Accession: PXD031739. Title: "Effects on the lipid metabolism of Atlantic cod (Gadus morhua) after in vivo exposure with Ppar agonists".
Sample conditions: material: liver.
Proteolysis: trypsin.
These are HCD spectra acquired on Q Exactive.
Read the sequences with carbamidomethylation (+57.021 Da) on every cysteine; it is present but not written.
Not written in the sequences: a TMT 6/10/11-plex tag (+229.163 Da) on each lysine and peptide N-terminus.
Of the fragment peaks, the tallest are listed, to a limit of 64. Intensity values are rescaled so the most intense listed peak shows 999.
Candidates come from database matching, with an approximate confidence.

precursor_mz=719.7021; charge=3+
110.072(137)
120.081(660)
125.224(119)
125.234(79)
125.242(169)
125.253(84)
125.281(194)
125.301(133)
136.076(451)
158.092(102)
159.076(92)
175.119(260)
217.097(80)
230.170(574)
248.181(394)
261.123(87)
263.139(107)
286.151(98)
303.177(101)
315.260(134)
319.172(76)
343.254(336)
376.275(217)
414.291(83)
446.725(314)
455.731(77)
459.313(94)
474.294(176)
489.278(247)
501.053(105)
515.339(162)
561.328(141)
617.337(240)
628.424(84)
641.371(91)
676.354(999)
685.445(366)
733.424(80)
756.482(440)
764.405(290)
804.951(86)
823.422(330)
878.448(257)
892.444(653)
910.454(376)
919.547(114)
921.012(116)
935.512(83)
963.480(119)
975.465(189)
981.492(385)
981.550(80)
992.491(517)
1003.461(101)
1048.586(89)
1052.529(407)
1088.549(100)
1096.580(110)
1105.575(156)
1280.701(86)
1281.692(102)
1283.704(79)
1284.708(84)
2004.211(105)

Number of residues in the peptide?
It has 17 residues.

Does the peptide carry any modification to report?
No, nothing to report.

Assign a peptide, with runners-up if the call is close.
LMSDFSAALNNFQSVQR
Confidence in the match: very strong

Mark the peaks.
immonium F	120.081
y(1)-NH3	158.092
internal SA	159.076
y(1)	175.119
cleaved tag	230.170
y(2)-NH3	286.151
y(2)	303.177
a(1)	315.260
b(1)	343.254
b(2)	474.294
y(4)	489.278
b(3)	561.328
y(5)	617.337
b(4)	676.354
y(6)	764.405
b(5)	823.422
y(7)	878.448
b(6)-H2O	892.444
b(6)	910.454
b(7)-H2O	963.480
y(8)-NH3	975.465
b(7)	981.492
y(8)	992.491
b(8)	1052.529
y(9)-NH3	1088.549
y(9)	1105.575